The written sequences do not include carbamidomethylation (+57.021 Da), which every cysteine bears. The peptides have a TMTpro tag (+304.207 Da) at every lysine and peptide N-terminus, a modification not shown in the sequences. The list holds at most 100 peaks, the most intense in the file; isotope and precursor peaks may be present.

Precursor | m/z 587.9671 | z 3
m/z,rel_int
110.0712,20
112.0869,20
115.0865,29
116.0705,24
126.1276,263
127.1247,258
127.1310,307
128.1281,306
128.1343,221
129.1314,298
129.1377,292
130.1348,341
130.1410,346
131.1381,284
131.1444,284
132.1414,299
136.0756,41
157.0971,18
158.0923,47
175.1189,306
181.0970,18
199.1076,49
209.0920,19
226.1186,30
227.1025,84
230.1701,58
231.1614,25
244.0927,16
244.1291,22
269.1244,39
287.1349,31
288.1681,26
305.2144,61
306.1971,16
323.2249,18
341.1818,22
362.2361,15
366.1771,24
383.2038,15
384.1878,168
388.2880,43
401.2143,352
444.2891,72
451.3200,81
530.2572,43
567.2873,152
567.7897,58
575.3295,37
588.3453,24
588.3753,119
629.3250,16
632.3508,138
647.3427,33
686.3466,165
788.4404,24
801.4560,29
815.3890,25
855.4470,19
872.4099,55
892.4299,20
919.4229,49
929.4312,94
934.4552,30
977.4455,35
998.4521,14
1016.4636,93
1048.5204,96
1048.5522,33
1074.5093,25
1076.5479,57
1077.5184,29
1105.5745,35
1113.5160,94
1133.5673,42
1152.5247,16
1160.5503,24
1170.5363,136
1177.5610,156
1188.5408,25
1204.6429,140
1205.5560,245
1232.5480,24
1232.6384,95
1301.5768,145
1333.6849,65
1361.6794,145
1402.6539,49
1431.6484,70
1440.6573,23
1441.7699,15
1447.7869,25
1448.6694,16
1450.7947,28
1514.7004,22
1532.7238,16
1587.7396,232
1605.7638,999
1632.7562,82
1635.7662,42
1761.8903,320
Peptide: RMGPSGGEGVEPER
Conf.: 99%
Molecular formula: C66[13C]7H121N21[15N]2O25S
Precursor mass error: -0.3 ppm
Cleavages seen: 12 of 13
Protein's organism: Mus musculus
Precursor neutral mass: 1760.879 Da
Termini: one end was not made by the enzyme
Explained peaks: y1 (175.1189) | y3 (401.2143) | y4 (530.2572) | y5 (629.3250) | y6 (686.3466) | y7 (815.3890) | y8 (872.4099) | y9 (929.4312) | y10 (1016.4636) | y11 (1113.5160) | y12 (1170.5363) | y13 (1301.5768) | b1 2+ (231.1614) | b8 (1076.5479) | b9 (1133.5673) | b9 2+ (567.2873) | b10 (1232.6384) | b11 (1361.6794) | y1-NH3 (158.0923) | y2-NH3 (287.1349) | y3-H2O (383.2038) | y3-NH3 (384.1878) | y10-H2O (998.4521) | y12-H2O (1152.5247) | b2-NH3 (575.3295) | b2-NH3 2+ (288.1681) | b3-NH3 (632.3508) | a8 (1048.5522) | a9 (1105.5745) | a10 (1204.6429) | a11 (1333.6849) | p (1761.8903) | GGE internal (244.0927) | imm(R-NH3) (112.0869) | whole tag (305.2144) | reporter (126.1276) | reporter (127.1247) | reporter (127.1310) | reporter (128.1281) | reporter (128.1343) | reporter (129.1314) | reporter (129.1377) | reporter (130.1348) | reporter (130.1410) | reporter (131.1381) | reporter (131.1444) | reporter (132.1414) | b9 2+ isotope (567.7897)

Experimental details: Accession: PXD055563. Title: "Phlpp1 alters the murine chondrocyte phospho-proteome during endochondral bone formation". The sample is from Mus musculus. The sample was digested using trypsin. Measurements were performed with Orbitrap Fusion Lumos as the instrument.